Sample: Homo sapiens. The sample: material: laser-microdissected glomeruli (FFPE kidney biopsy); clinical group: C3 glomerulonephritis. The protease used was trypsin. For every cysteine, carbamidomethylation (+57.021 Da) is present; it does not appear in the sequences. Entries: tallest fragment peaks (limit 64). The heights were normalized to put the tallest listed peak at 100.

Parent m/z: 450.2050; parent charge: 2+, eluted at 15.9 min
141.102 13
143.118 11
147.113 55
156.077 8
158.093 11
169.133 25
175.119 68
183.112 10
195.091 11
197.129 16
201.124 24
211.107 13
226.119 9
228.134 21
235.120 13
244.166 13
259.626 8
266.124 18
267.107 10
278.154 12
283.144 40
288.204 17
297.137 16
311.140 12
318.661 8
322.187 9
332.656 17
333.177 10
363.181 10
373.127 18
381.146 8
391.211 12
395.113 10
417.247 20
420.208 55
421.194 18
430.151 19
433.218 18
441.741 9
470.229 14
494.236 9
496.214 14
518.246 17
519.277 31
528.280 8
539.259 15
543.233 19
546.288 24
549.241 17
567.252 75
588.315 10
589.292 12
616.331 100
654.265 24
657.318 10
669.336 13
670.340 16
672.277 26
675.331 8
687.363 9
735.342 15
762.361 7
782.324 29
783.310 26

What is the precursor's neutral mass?
The m/z less the proton mass (1.00728), all multiplied by 2, is 898.395 Da.

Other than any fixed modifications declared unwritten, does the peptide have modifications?
No, there is none to report.

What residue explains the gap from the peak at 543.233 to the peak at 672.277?
The gap amounts to 129.044; the matching residue is glutamate (E) at residue mass 129.043.

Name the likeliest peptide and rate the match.
VQELGHGC [99%]

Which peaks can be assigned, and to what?
373.127 -> y3, 430.151 -> y4, 543.233 -> y5, 672.277 -> y6, 228.134 -> b2, 654.265 -> y6-H2O, 782.324 -> y7-H2O, 783.310 -> y7-NH3, 211.107 -> b2-NH3

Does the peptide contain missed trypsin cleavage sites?
It has none.

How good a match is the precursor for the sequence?
Expected m/z 450.2056; deviation -1.4 ppm.

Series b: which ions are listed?
b2.